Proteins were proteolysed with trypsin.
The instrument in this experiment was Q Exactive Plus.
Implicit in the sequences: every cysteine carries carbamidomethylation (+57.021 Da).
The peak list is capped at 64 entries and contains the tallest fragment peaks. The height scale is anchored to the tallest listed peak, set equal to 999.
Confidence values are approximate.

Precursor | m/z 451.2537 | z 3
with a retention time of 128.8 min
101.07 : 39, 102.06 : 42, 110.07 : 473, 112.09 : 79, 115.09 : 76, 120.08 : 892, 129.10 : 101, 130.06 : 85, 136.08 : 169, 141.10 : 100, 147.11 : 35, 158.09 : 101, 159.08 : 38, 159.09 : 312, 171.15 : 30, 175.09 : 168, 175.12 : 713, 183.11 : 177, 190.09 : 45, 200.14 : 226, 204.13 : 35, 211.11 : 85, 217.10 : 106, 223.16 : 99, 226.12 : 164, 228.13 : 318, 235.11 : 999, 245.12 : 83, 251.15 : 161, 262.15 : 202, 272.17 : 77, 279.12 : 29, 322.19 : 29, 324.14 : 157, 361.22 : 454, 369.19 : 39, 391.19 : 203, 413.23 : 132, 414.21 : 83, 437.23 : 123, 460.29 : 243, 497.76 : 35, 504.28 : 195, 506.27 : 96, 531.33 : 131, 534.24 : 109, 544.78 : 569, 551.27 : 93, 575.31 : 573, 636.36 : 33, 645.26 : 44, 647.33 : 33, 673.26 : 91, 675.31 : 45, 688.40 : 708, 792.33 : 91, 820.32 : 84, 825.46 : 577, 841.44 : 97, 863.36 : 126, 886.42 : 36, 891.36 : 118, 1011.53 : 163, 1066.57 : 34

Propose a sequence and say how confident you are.
INLWHLAITDR
Conf.: 99%
Could also be: none found

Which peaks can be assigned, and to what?
- imm. H, 110.07
- imm. R-17, 112.09
- y(1)-17, 158.09
- imm. W, 159.09
- y(1), 175.12
- a(2), 200.14
- b(2)-17, 211.11
- int HL-28, 223.16
- b(2), 228.13
- int HL, 251.15
- int HLA, 322.19
- int WH, 324.14
- y(3), 391.19
- y(7)^2, 413.23
- int NLW, 414.21
- int LWH, 437.23
- y(8)-17^2, 497.76
- y(4), 504.28
- y(8)^2, 506.27
- int NLWH, 551.27
- y(5), 575.31
- b(5)-17, 647.33
- y(6), 688.40
- y(7), 825.46
- y(8), 1011.53